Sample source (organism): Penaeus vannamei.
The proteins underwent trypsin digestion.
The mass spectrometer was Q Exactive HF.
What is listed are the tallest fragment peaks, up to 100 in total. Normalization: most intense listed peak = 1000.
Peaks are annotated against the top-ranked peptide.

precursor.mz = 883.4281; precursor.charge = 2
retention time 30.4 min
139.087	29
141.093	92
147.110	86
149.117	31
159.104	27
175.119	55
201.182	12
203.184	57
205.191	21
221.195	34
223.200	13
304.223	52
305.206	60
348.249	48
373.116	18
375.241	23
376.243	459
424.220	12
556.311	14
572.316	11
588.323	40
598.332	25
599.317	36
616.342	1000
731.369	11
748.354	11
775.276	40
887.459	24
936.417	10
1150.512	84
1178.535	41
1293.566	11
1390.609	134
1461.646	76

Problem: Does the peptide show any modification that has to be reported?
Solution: The answer is yes: an iTRAQ 8-plex tag on the N-terminus and carbamidomethylation on C4.

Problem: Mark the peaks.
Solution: y(1) +R 175.119, y(6) 616.342, y(7) +D 731.369, y(9) +GV 887.459, y(11) +C[Carbamidomethyl]M 1178.535, y(12) +D 1293.566, y(13) +P 1390.609, b(1) +[iTRAQ8plex]-A 376.243, b(3) +PD 588.323, b(4) +C[Carbamidomethyl] 748.354, b(6) +MG 936.417, b(8) +VD 1150.512, y(6)-H2O 598.332, y(6)-NH3 599.317, a(1) 348.249, int(PDC[Carbamidomethyl]) 373.116

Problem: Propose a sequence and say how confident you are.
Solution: [iTRAQ8plex]-APDC[Carbamidomethyl]MGVDPGTSVR
Estimated confidence: 99%